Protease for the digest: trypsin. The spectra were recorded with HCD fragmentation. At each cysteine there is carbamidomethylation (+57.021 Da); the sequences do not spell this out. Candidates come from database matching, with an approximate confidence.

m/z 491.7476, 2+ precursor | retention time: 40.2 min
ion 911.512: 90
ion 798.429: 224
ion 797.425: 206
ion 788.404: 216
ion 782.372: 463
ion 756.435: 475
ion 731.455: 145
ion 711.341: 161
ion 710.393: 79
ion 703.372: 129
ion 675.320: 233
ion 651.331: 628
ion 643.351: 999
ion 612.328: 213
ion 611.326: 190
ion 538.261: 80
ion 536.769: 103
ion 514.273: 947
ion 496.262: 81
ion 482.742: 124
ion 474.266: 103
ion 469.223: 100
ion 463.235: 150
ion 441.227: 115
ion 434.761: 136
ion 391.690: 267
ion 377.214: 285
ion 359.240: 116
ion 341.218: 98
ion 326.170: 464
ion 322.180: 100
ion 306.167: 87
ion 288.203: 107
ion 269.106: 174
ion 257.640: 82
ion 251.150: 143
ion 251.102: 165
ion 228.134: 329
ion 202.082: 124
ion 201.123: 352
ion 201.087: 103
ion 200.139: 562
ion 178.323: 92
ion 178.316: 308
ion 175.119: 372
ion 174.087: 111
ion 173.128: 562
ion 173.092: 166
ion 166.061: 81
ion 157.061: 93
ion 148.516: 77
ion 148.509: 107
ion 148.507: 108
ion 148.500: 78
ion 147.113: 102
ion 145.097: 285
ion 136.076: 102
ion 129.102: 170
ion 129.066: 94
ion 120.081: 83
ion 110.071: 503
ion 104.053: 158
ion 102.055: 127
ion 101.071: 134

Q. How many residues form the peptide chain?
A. Number of residues: 8.

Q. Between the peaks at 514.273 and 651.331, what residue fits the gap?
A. Spacing 137.058 -> histidine (H), residue mass 137.059.

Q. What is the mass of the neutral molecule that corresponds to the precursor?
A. The m/z less the proton mass (1.00728), all multiplied by 2, is 981.481 Da.

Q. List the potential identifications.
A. SLMHHTTR, firm, 98%

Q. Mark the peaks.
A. 514.273: y4 | 651.331: y5 | 173.128: a2 | 110.071: Imm-H | 326.170: y5++ | 782.372: y6 | 175.119: y1 | 201.123: b2 | 377.214: y3 | 391.690: y6++ | 104.053: Imm-M | 482.742: prec-H2O++ | 441.227: a4 | 469.223: b4 | 257.640: y4++ | 496.262: y4-H2O

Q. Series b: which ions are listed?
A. b2 and b4.

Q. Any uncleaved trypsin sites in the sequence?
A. No missed cleavages.

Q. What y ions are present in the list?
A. y1, y3, y4, y5 and y6.